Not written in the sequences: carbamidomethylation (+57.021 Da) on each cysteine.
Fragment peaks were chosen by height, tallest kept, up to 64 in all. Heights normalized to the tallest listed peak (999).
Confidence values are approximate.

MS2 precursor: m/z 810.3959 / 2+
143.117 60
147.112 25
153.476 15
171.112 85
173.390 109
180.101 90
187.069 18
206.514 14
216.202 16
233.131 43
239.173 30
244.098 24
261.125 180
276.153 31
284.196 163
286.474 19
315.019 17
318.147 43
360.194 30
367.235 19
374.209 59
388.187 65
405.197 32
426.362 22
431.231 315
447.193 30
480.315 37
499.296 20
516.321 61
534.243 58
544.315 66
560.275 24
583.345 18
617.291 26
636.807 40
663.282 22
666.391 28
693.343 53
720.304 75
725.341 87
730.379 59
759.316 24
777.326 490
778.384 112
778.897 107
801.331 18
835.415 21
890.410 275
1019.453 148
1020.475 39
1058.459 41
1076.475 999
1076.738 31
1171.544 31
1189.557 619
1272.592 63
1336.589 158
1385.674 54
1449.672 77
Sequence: AVLM[+15.9949]IGEIGGEEEEK - 99%
Monoisotopic mass: 1618.7760 Da | Precursor mass error: +0.8 ppm | Bond coverage: 13 of 14 | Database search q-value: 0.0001
Fragment assignments: 143.12: a2 | 147.11: y1 | 171.11: b2 | 187.07: GE internal | 233.13: LM[+15.9949]-CO internal | 261.13: LM[+15.9949] internal | 276.15: y2 | 284.20: b3 | 318.15: M[+15.9949]IG internal | 360.19: VLM[+15.9949] internal | 367.24: b4-CH4SO | 374.21: LM[+15.9949]I internal | 405.20: y3 | 431.23: b4 | 447.19: M[+15.9949]IGE internal | 480.32: b5-CH4SO | 516.32: a5 | 534.24: y4 | 544.32: b5 | 663.28: y5 | 693.34: y13-CH4SO²⁺ | 720.30: y6 | 725.34: y13²⁺ | 730.38: b7 | 759.32: y7-H2O | 777.33: y7 | 890.41: y8 | 1019.45: y9 | 1058.46: y10-H2O | 1076.48: y10 | 1171.54: y11-H2O | 1189.56: y11 | 1272.59: y12-CH4SO | 1336.59: y12 | 1385.67: y13-CH4SO | 1449.67: y13

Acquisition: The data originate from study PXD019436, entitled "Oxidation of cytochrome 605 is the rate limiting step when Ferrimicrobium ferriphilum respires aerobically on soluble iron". The sample under study is from Ferrimicrobium acidiphilum DSM 19497. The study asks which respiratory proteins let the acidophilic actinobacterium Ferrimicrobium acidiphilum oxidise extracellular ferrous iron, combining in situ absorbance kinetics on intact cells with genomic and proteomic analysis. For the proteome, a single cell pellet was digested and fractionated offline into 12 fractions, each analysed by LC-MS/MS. Cells lysed in 1% SDS with sonication, reduced with TCEP, alkylated with iodoacetamide, chloroform-methanol precipitated, trypsin digested, SepPak cleaned, basic reverse phase fractionated into 12 fractions; nano C18 LC on Orbitrap Fusion, DDA HCD. Sample details: run type: fraction series; strain: DSM 19497; material: cells; fraction: basic reverse phase fraction 05. The enzyme used for digestion was trypsin. Recorded with HCD fragmentation (instrument: Orbitrap Fusion).